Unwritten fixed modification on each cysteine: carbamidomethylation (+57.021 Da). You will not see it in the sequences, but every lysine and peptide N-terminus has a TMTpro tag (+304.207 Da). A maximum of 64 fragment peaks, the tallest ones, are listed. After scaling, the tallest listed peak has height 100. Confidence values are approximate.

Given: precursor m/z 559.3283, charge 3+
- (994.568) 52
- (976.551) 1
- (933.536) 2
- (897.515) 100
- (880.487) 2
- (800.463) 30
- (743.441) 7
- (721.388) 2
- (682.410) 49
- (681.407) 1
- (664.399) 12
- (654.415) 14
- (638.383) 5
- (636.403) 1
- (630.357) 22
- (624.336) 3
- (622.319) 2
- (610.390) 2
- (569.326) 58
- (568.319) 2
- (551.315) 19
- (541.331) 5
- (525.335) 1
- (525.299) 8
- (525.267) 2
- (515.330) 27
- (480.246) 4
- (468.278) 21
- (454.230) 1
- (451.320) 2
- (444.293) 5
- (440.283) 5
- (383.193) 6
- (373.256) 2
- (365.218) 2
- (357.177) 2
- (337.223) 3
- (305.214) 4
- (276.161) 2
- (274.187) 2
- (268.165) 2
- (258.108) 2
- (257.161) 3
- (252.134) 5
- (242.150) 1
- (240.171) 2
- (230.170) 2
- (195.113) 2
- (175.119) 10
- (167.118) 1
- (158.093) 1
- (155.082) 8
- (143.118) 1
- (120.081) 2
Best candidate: YTLPPGIDAAVVR
P(correct): 99%
Mods: only the fixed ones | Formula: C71[13C]7H127N17[15N]2O21 | Calculated mass: 1674.9629 Da | Backbone bonds with an ion: 12 of 12 | Taxon: Python bivittatus | Measured neutral mass: 1674.963 Da
Annotation: 155.08 (PG internal); 158.09 (y_1-NH3); 167.12 (PP-CO internal); 175.12 (y_1); 195.11 (PP internal); 242.15 (AAV internal); 252.13 (PPG internal); 257.16 (y_2-NH3); 258.11 (DAA internal); 268.17 (PGI internal); 274.19 (y_2); 305.21 (whole tag); 357.18 (GIDA internal); 365.22 (LPPG internal); 373.26 (y_3); 383.19 (PGID internal); 440.28 (a_1); 444.29 (y_4); 454.23 (PGIDA internal); 468.28 (b_1); 480.25 (PPGID internal); 515.33 (y_5); 525.27 (PGIDAA internal); 541.33 (a_2); 551.32 (b_2-H2O); 569.33 (b_2); 630.36 (y_6); 654.42 (a_3); 664.40 (b_3-H2O); 682.41 (b_3); 743.44 (y_7); 800.46 (y_8); 880.49 (y_9-NH3); 897.52 (y_9); 933.54 (b_6); 976.55 (y_10-H2O); 994.57 (y_10)

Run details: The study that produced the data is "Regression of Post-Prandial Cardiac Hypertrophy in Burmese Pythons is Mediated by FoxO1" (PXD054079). The material is from Python bivittatus. Experimental condition: material: heart ventricle tissue; mixed: pooled feeding timepoints (TMT multiplex). Digestion of the proteins employed trypsin. For these measurements the instrument was Q Exactive HF-X. Peaks come from MaxQuant's processed lists, in which most multiply charged fragments are given as 1+.